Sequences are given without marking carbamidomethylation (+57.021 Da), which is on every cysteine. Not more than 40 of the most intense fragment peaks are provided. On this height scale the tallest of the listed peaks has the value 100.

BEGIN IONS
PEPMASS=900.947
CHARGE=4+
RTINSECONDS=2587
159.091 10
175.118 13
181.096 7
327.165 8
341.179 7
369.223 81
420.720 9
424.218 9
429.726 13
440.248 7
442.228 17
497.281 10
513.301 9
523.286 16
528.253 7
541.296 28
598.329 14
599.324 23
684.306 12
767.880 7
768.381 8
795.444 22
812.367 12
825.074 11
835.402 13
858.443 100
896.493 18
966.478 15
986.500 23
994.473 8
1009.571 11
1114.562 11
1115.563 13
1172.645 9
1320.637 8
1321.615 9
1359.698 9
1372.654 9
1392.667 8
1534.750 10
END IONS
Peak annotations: [(159.091, "imm(W)"), (175.118, "y1"), (181.096, "b2-H2O"), (327.165, "internal PTQ"), (341.179, "internal PTAA"), (369.223, "y3"), (420.720, "y7-H2O(2+)"), (424.218, "b5-H2O"), (429.726, "y7(2+)"), (440.248, "internal PTAAV"), (442.228, "b5"), (497.281, "y4"), (513.301, "a6"), (523.286, "b6-H2O"), (541.296, "b6"), (598.329, "y5"), (767.880, "b16(2+)"), (768.381, "b16(2+) 13C"), (835.402, "y15(2+)"), (858.443, "y7"), (966.478, "b20(2+)"), (986.500, "y8"), (1114.562, "y9"), (1115.563, "y9 13C"), (1534.750, "b16")]
Possible peptides: {"TPTAAVPVAGHTGTSWPTQAPTGGGWQQPYTQPPR": "90%"}
Modifications: none | Chemical formula: C161H238N46O49 | Monoisotopic mass: 3599.7546 Da | Explained intensity: 72% | Bond coverage: 11 of 34 | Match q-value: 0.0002 | Residues the ladder does not order: T1-A5, P7-W16, P17-A20, P21-W26, P29-Y30

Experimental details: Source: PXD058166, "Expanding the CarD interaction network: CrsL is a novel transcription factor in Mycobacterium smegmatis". Organism(s): Mycolicibacterium smegmatis. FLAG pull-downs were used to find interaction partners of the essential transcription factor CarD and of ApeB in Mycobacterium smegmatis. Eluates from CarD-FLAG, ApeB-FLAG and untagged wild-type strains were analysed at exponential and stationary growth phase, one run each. Anti-FLAG M2 resin immunoprecipitation from lysates, elution with 3x FLAG peptide, tryptic digestion; nanoLC on Acclaim PepMap100 50 cm column coupled to Orbitrap Fusion Lumos, label-free. The sample: material: cells; genotype: wild type (untagged); time: stationary phase (24 h); medium: Middlebrook 7H9 with 0.2% glycerol and 0.05% Tween 80; extract: anti-FLAG immunoprecipitation eluate. Enzymatic digestion was performed using trypsin. Fragment spectra were generated by HCD and measured on Orbitrap Fusion Lumos.